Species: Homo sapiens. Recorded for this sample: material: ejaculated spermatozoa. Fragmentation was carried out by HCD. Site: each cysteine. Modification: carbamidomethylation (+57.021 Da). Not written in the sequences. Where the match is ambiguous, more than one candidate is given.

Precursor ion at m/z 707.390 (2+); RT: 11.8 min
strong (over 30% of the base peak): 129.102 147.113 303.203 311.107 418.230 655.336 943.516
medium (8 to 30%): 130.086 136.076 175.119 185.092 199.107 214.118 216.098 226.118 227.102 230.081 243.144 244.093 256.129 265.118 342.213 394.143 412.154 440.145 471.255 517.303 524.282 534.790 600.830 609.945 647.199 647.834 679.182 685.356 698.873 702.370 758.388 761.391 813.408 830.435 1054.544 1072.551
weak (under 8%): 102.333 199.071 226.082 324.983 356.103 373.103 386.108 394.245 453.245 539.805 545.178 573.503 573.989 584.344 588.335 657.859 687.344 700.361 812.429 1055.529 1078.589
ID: VNKEIQNAVN[Deamidated]GVK
Certainty: 99%
PTMs: deamidation on N10
Calculated mass: 1412.7623 Da
Share of listed intensity explained: 47%
Bond coverage: 11 of 12
Measured neutral mass: 1412.765 Da
Order not fixed by the main ion series: G11-V12
Annotated peaks: {"y(1)+": 147.113, "y(3)+": 303.203, "y(4)+": 418.230, "y(5)+": 517.303, "y(6)+": 588.335, "y(7)+": 702.370, "y(8)+": 830.435, "y(9)+": 943.516, "y(10)+": 1072.551, "y(11)++": 600.830, "y(12)++": 657.859, "b(2)+": 214.118, "b(3)+": 342.213, "b(4)+": 471.255, "b(5)+": 584.344, "y(1)-H2O+": 129.102, "y(1)-NH3+": 130.086, "y(7)-NH3+": 685.356, "y(8)-NH3+": 813.408, "y(10)-H2O+": 1054.544, "y(10)-NH3+": 1055.529, "b(4)-H2O+": 453.245, "p-NH3++": 698.873}